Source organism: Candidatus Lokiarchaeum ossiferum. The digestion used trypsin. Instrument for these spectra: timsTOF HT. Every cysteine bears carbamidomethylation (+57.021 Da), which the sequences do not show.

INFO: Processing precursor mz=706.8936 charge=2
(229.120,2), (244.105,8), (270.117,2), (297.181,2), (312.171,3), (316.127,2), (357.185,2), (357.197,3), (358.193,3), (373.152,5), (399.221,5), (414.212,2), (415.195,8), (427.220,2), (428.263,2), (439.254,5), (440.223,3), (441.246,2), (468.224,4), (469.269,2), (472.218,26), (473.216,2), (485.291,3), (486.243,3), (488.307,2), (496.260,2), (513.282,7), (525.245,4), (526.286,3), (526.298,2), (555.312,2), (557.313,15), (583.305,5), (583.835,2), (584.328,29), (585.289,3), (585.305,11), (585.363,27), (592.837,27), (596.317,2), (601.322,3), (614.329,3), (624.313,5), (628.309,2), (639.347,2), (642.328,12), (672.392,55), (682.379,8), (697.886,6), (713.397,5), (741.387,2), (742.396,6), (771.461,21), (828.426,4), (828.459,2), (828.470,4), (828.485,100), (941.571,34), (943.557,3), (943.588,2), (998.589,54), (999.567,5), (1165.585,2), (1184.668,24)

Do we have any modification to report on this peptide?
No, there is none to report.

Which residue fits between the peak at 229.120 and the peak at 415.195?
A gap of 186.075 fits tryptophan (W), residue mass 186.079.

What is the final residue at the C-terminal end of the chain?
Lysine, K.

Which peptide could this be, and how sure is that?
1. VEWGLGVSPELVK (high)

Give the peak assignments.
- 488.307: y4
- 585.363: y5
- 672.392: y6
- 771.461: y7
- 828.485: y8
- 941.571: y9
- 998.589: y10
- 1184.668: y11
- 592.837: y11 2+
- 229.120: b2
- 415.195: b3
- 472.218: b4
- 585.305: b5
- 642.328: b6
- 741.387: b7
- 828.426: b8
- 583.835: y11-H2O 2+
- 584.328: y11-NH3 2+
- 624.313: b6-H2O
- 557.313: a5
- 614.329: a6
- 713.397: a7
- 697.886: precursor-H2O 2+
- 316.127: int(EW)
- 373.152: int(EWG)
- 414.212: int(WGLG)
- 427.220: int(SPEL)
- 439.254: int(PELV)

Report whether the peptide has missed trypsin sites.
No, none.